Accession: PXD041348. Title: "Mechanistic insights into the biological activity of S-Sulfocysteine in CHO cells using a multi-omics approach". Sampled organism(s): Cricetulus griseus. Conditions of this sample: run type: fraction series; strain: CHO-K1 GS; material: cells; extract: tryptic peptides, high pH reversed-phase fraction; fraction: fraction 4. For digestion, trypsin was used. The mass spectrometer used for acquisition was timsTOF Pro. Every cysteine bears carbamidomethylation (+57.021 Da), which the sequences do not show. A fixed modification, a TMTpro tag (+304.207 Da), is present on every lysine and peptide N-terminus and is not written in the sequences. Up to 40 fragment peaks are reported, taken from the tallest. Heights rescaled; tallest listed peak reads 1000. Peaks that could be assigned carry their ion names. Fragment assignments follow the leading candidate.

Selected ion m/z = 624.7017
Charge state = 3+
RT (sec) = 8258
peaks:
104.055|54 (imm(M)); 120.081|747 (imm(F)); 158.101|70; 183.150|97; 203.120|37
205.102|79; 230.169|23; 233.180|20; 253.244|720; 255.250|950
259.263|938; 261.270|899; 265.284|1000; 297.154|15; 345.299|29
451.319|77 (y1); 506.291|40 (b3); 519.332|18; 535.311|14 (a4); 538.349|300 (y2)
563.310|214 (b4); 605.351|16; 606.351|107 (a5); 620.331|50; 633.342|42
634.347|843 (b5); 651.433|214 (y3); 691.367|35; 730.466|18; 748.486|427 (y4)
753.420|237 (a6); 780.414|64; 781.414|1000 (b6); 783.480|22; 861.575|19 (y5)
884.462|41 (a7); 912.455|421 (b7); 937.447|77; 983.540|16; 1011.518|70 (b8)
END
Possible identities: {"SGGGAFMVLPLSK": 0.99}
Modified residues: only the fixed ones | Molecular formula: C73[13C]14H144N16[15N]4O22S | Intensity explained: 48% | Backbone bonds with an ion: 10 of 12 | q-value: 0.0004 | Protein's organism: Cricetulus griseus | Observed mass: 1871.083 Da | Residues whose order the peaks leave open: S1-G3